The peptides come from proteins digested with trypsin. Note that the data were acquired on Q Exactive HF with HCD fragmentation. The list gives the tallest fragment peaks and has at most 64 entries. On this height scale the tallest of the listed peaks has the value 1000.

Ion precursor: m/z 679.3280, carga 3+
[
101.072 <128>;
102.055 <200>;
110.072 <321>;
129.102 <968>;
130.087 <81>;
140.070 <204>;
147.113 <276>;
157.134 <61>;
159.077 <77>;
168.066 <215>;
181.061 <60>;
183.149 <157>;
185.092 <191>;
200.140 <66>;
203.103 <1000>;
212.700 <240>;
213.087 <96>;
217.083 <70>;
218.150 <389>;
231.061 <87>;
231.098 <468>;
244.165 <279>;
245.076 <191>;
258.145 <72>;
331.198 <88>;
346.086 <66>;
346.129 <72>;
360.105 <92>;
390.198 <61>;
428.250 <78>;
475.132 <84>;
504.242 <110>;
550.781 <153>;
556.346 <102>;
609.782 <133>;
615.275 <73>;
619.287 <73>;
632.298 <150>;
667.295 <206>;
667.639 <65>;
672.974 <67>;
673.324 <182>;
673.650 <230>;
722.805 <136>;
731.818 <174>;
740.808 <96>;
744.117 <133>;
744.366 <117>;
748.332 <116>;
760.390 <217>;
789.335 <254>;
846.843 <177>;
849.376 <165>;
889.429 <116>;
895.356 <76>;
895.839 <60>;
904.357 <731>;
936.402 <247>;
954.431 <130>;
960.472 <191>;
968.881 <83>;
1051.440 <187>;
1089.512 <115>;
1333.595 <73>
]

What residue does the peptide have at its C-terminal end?
Lysine (K).

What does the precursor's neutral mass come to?
Neutral mass = 3 × (m/z − 1.00728) = 2034.962 Da.

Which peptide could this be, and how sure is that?
KGEIKPSSGTN[Deamidated]STEC[Carbamidomethyl]QSPK (almost certain, 98%)

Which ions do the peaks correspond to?
147.113 (y1), 244.165 (y2), 331.198 (y3), 619.287 (y5), 748.332 (y6), 849.376 (y7), 936.402 (y8), 1051.440 (y9), 740.808 (y14²⁺), 954.431 (y18²⁺), 428.250 (b4), 556.346 (b5), 550.781 (b11²⁺), 129.102 (y1-H2O), 130.087 (y1-NH3), 731.818 (y14-H2O²⁺), 673.324 (prec-H2O³⁺), 673.650 (prec-NH3³⁺), 101.072 (Q immonium), 102.055 (E immonium)

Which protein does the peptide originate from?
5'-3' exoribonuclease 1 (XRN1, P22147), residues 1494 to 1512.